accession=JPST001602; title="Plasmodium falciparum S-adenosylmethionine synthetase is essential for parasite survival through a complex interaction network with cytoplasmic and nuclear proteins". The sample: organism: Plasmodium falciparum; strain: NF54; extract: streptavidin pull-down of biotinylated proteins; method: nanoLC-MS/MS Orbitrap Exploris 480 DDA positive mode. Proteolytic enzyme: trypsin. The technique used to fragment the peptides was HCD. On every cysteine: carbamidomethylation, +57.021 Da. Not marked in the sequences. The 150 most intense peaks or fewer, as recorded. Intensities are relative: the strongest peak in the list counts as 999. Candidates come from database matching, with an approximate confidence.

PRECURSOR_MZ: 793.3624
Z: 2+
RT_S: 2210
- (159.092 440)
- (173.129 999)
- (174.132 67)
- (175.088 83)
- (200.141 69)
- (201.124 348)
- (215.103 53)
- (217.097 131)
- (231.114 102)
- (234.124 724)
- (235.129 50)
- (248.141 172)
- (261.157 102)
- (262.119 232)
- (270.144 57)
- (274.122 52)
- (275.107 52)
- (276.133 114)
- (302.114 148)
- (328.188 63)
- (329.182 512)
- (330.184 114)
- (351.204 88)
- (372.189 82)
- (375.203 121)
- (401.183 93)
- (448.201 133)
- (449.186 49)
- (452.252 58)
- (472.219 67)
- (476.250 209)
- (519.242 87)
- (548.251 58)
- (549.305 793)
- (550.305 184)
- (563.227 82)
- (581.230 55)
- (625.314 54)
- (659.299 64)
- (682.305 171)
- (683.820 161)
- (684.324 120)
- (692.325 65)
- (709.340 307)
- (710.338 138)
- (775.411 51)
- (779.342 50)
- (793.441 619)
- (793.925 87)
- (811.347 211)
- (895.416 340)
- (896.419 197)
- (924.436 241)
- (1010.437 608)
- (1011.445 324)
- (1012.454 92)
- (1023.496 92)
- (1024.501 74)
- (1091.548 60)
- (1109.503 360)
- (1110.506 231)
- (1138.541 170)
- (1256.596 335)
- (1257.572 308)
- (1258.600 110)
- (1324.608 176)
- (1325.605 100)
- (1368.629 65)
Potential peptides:
  NFWDVIEYEENK	99%
PTMs: none | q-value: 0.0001 | Neutral mass: 1584.710 Da
Ion assignments: 159.092 -> Imm-W, 234.124 -> a2+, 235.129 -> a2+ 13C, 261.157 -> y2+, 262.119 -> b2+, 328.188 -> internal DVI, 372.189 -> y3-H2O+, 401.183 -> internal WDV, 448.201 -> b3+, 449.186 -> internal FWD, 519.242 -> y4+, 548.251 -> internal FWDV, 563.227 -> b4+, 682.305 -> y5+, 811.347 -> y6+, 924.436 -> y7+, 1023.496 -> y8+, 1024.501 -> y8+ 13C, 1138.541 -> y9+, 1324.608 -> y10+, 1325.605 -> y10+ 13C
Likely interfering peptide: SIQFVDWCPTGFK (2+, m/z 792.88): 201.124 -> b2+, 329.182 -> b3+, 351.204 -> y3+, 452.252 -> y4+, 476.250 -> b4+, 549.305 -> y5+, 709.340 -> y6+, 895.416 -> y7+, 1010.437 -> y8+